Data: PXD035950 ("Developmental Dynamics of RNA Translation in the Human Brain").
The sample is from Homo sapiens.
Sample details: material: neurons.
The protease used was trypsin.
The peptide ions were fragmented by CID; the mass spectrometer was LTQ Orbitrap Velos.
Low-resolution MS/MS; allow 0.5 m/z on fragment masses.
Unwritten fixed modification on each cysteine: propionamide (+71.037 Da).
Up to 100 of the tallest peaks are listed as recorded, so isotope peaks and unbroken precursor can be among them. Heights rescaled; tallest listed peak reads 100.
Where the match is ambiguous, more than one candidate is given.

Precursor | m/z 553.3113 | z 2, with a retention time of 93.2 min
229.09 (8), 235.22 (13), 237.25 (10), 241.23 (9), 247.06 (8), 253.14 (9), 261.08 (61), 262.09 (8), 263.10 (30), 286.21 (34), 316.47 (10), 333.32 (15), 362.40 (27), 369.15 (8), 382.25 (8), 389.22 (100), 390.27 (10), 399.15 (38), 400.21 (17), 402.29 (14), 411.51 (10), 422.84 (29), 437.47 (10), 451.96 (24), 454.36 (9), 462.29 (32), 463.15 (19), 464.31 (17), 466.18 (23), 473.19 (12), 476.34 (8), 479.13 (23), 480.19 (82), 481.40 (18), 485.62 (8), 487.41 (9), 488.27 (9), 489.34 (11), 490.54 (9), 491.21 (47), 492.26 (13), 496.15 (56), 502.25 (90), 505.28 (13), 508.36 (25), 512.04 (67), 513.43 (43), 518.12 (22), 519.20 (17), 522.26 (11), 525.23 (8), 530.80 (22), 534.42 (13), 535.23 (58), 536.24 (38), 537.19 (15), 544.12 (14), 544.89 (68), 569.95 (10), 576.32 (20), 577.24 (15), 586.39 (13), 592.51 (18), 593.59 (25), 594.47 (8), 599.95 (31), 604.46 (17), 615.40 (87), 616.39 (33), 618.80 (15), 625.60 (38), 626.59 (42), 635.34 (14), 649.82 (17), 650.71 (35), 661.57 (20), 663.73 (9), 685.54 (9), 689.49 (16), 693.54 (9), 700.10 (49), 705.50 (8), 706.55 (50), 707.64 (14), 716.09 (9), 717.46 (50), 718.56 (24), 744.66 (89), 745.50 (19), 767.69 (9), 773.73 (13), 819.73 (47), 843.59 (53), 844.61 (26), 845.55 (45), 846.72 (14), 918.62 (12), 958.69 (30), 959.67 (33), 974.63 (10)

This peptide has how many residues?
Residues: 9.

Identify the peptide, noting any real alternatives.
FDVELLKLE (prob. 0.99)

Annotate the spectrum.
235.22,a2
261.08,y2
263.10,b2
389.22,y3
390.27,y3 iso1
473.19,b4-H2O
491.21,b4
492.26,b4 iso1
502.25,y4
615.40,y5
616.39,y5 iso1
717.46,b6
718.56,b6 iso1
744.66,y6
745.50,y6 iso1
843.59,y7
844.61,y7 iso1
845.55,b7
846.72,b7 iso1
958.69,y8 or b8